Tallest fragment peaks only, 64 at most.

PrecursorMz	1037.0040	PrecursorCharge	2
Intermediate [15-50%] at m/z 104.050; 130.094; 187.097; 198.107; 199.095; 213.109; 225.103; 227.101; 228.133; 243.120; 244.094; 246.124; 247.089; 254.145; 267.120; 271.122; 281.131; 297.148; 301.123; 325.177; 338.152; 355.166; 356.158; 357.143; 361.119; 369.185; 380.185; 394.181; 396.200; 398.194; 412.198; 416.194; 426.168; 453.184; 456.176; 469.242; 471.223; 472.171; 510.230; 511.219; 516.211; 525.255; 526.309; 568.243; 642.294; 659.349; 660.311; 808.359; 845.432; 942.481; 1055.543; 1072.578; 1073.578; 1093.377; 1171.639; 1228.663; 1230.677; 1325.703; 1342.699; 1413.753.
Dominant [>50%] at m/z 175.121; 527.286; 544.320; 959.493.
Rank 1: LGEGGMDANGVLNSVDQQLR
Estimated confidence: 99%
Molecular formula: C84H141N27O32S | Error: -1.1 ppm | Intensity explained: 44% | Bonds covered: 10 of 19 | Measured neutral mass: 2071.993 Da
Annotated peaks: 104.050 immonium M; 175.121 y1; 244.094 internal GEG; 361.119 internal GGMD; 471.223 internal VDQQ; 526.309 y4-H2O; 527.286 y4-NH3; 544.320 y4; 659.349 y5; 845.432 y7; 942.481 y8-NH3; 959.493 y8; 1055.543 y9-NH3; 1072.578 y9; 1073.578 y9 13C; 1171.639 y10; 1228.663 y11; 1325.703 y12-NH3; 1342.699 y12; 1413.753 y13

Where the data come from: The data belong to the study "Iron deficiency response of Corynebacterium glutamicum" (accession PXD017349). The origin of the sample is Corynebacterium glutamicum ATCC 13032. Protease: trypsin. The instrument was TripleTOF 6600.